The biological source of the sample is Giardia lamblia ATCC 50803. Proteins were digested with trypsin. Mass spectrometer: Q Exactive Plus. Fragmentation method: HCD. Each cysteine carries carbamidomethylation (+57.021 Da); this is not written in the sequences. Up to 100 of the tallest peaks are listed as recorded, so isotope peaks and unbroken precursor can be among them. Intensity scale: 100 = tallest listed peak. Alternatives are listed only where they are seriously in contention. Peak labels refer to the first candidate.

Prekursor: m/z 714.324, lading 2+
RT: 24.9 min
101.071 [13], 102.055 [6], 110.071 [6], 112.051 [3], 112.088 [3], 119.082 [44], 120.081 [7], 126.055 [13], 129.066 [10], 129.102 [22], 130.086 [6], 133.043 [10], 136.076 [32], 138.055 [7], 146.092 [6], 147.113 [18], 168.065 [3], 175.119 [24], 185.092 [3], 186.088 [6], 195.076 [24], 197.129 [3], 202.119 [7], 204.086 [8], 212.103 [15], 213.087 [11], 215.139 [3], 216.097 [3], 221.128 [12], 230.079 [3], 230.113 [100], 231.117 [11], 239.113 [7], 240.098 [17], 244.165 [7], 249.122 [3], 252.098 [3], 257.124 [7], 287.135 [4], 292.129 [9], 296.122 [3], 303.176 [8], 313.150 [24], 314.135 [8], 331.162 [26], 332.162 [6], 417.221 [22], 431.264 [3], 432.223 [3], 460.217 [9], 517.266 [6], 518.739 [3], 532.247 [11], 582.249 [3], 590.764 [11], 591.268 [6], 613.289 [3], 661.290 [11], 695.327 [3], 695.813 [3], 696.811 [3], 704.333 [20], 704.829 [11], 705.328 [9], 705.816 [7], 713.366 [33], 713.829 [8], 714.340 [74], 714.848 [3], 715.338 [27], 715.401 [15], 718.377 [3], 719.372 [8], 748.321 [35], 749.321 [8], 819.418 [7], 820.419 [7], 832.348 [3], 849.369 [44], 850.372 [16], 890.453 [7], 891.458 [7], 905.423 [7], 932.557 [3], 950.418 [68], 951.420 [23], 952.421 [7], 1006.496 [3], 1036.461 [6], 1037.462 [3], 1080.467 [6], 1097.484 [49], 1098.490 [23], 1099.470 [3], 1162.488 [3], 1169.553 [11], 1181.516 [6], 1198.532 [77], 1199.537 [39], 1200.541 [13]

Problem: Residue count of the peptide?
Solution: 12 residues in total.

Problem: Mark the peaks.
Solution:
175.119: y1+ +R
303.176: y2+ +Q
417.221: y3+ +N
532.247: y4+ +D
661.290: y5+ +E
748.321: y6+ +S
849.369: y7+ +T
950.418: y8+ +T
1097.484: y9+ +F
1198.532: y10+ +T
230.113: b2+ +TQ
331.162: b3+ +T
832.348: y7-NH3+
1080.467: y9-NH3+
1181.516: y10-NH3+
590.764: y10-H2O++
212.103: b2-H2O+
213.087: b2-NH3+
313.150: b3-H2O+
314.135: b3-NH3+
460.217: b4-H2O+
202.119: a2+
705.816: precursor-NH3++
221.128: int TF-CO
230.079: int DN
249.122: int TF
101.071: Q immonium
102.055: E immonium
112.088: R-NH3 immonium
120.081: F immonium
231.117: b2+ isotope
591.268: y10-H2O++ isotope
749.321: y6+ isotope
850.372: y7+ isotope
951.420: y8+ isotope
952.421: y8+ 2nd isotope
1098.490: y9+ isotope
1199.537: y10+ isotope
1200.541: y10+ 2nd isotope

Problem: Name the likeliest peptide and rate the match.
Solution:
  TQTFTTSEDNQR: high

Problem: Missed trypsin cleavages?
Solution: No missed sites.

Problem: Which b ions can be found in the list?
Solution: b2 and b3.

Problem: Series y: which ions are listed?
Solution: y1, y2, y3, y4, y5, y6, y7, y8, y9 and y10.

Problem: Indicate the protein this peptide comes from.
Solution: Chaperone protein DnaK HSP70 (GL50803_0014581, E2RTP2, Giardia intestinalis), residues 446 to 457.